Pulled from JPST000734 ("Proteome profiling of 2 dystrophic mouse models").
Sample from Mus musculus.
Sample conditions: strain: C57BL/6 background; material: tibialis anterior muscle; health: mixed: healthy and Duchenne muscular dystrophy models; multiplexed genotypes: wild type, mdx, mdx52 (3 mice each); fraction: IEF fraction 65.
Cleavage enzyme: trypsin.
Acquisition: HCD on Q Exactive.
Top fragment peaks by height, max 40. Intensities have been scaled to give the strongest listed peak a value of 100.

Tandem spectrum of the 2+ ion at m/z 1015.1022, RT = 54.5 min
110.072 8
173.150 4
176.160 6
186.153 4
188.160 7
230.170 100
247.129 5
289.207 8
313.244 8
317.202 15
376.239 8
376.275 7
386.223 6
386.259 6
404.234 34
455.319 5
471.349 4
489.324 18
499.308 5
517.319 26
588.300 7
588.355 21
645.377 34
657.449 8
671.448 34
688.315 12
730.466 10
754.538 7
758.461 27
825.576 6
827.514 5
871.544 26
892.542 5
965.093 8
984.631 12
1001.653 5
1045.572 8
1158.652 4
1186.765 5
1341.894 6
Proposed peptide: [+229.1629]-SSIAGLLLK[+100.0160]PTNEK[+229.1629]
Reliability: high, 90%
Modifications: a TMT 6/10/11-plex tag on the N-terminus, succinylation on K9 and a TMT 6/10/11-plex tag on K14
Theoretical neutral mass: 2028.1873 Da
Intensity explained: 69%
Backbone bonds with an ion: 9 of 13
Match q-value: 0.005
Protein match: Plectin (Plec, Q9QXS1)
Measured neutral mass: 2028.190 Da
Residues whose order the peaks leave open: K9-E13
Peak annotations: 230.170 intact tag; 289.207 a1; 317.202 b1; 376.239 a2; 376.275 y1; 386.223 b2-H2O; 404.234 b2; 489.324 a3; 499.308 b3-H2O; 517.319 b3; 588.355 b4; 645.377 b5; 730.466 a6; 758.461 b6; 871.544 b7; 984.631 b8; 1045.572 y6; 1158.652 y7